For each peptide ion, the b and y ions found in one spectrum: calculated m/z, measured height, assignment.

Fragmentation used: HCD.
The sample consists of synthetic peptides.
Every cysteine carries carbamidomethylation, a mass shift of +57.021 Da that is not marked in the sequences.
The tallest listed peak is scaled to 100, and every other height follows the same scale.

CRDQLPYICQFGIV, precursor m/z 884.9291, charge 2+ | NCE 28
231.170 8 y(2)
467.216 6 b(7)^2
523.758 16 b(8)^2
560.225 5 b(4)
667.803 17 b(10)^2
673.309 100 b(5)
741.337 21 b(11)^2
769.848 36 b(12)^2
770.361 38 b(6)
933.425 38 b(7)
1046.509 68 b(8)
1096.550 9 y(9)
1206.539 18 b(9)
1334.598 19 b(10)
1538.688 9 b(12)

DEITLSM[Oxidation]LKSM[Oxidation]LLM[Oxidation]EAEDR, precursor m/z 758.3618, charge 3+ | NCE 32
175.119 16 y(1)
245.077 100 b(2)
290.146 10 y(2)
358.161 18 b(3)
419.188 5 y(3)
459.209 18 b(4)
490.226 11 y(4)
619.268 16 y(5)
641.307 1 b(11)^2
677.821 7 y(11)^2
734.363 5 y(12)^2
766.304 24 y(6)
807.880 6 y(13)^2
851.396 24 y(14)^2
879.388 12 y(7)
907.938 11 y(15)^2
927.948 6 b(16)^2
958.462 23 y(16)^2
992.470 6 b(17)^2
992.472 6 y(8)
1015.004 2 y(17)^2
1226.539 12 y(10)
1354.634 2 y(11)

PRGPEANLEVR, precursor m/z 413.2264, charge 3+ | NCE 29
127.584 1 b(2)^2
156.095 3 b(3)^2
175.119 21 y(1)
202.119 1 y(3)^2
204.621 2 b(4)^2
254.161 15 b(2)
258.661 10 y(4)^2
269.143 52 b(5)^2
274.187 95 y(2)
304.661 32 b(6)^2
311.183 15 b(3)
315.682 2 y(5)^2
361.683 26 b(7)^2
403.230 100 y(3)
418.225 5 b(8)^2
464.248 1 y(8)^2
482.746 1 b(9)^2
492.759 1 y(9)^2
516.314 58 y(4)
537.278 49 b(5)
570.810 3 y(10)^2
608.315 39 b(6)
630.357 33 y(5)
701.394 12 y(6)
722.358 41 b(7)
830.437 1 y(7)
835.442 2 b(8)
964.485 1 b(9)

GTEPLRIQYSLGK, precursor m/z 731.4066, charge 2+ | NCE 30
147.113 28 y(1)
159.076 8 b(2)
204.134 100 y(2)
288.119 3 b(3)
317.218 27 y(3)
404.250 24 y(4)
448.253 4 b(8)^2
482.782 1 y(8)^2
529.785 4 b(9)^2
567.314 16 y(5)
573.301 6 b(10)^2
587.851 52 y(10)^2
652.372 12 y(11)^2
654.357 8 b(6)
658.354 1 b(12)^2
695.372 5 y(6)
702.896 3 y(12)^2
767.441 6 b(7)
808.456 5 y(7)
895.500 23 b(8)
964.557 4 y(8)
1058.563 17 b(9)
1077.641 3 y(9)
1145.595 32 b(10)
1174.694 19 y(10)
1258.679 40 b(11)
1303.737 3 y(11)
1315.700 25 b(12)

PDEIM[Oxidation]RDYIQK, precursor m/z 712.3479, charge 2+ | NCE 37
147.113 84 y(1)
213.087 91 b(2)
275.171 56 y(2)
342.130 100 b(3)
388.255 19 y(3)
437.192 73 b(7)^2
455.214 16 b(4)
518.724 29 b(8)^2
541.787 3 y(8)^2
551.319 24 y(4)
575.266 9 b(9)^2
606.308 9 y(9)^2
639.295 5 b(10)^2
666.346 10 y(5)
822.447 17 y(6)
873.377 46 b(7)
969.482 13 y(7)
1036.440 73 b(8)
1082.566 5 y(8)
1149.525 46 b(9)
1211.609 5 y(9)
1277.583 12 b(10)
1326.636 12 y(10)